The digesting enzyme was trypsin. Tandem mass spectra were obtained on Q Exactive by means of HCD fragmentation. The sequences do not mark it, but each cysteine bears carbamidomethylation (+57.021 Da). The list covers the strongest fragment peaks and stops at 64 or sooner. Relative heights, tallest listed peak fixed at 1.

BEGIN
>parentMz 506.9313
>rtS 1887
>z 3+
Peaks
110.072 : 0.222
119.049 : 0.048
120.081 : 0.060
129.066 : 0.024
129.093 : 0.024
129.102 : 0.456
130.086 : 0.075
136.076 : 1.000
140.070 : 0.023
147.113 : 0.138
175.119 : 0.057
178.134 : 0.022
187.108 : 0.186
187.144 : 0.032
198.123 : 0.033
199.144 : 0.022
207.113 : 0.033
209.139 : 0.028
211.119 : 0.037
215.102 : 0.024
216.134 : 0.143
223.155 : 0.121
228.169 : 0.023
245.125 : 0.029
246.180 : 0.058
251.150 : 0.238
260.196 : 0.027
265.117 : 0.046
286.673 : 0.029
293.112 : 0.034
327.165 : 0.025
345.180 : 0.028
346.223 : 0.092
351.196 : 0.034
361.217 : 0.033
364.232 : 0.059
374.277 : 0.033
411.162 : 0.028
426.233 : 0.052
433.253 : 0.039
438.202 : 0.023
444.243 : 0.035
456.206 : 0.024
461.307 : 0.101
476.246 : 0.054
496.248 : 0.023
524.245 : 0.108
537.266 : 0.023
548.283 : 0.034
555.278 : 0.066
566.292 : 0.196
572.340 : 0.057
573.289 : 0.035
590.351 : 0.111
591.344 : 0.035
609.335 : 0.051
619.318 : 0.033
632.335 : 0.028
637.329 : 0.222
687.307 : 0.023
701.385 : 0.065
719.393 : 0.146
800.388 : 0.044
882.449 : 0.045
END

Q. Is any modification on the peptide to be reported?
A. No, none to report.

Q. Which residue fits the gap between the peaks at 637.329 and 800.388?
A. The residue mass of tyrosine (Y) is 163.063, which matches the gap of 163.059.

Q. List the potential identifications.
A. HLISDAYEESKVK
Reliability: very strong

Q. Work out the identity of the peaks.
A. 136.076: immonium Y, 129.102: y1-H2O, 251.150: b2, 110.072: immonium H, 637.329: b6, 566.292: b5, 719.393: y6, 216.134: internal SK, 147.113: y1, 223.155: a2, 590.351: y5, 461.307: y4, 346.223: b3-H2O, 130.086: y1-NH3, 701.385: y6-H2O, 364.232: b3, 246.180: y2, 572.340: y5-H2O, 609.335: a6, 265.117: internal YE-CO, 882.449: y7, 800.388: b7, 433.253: b4-H2O, 444.243: internal ESKV, 548.283: b5-H2O, 351.196: y6-H2O^2, 293.112: internal YE, 198.123: internal SK-H2O, 374.277: y3, 619.318: b6-H2O, 286.673: y5-H2O^2, 228.169: y2-H2O

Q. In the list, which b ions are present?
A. b2, b3, b5, b6 and b7.

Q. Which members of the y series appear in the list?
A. y1, y2, y3, y4, y5, y6 and y7.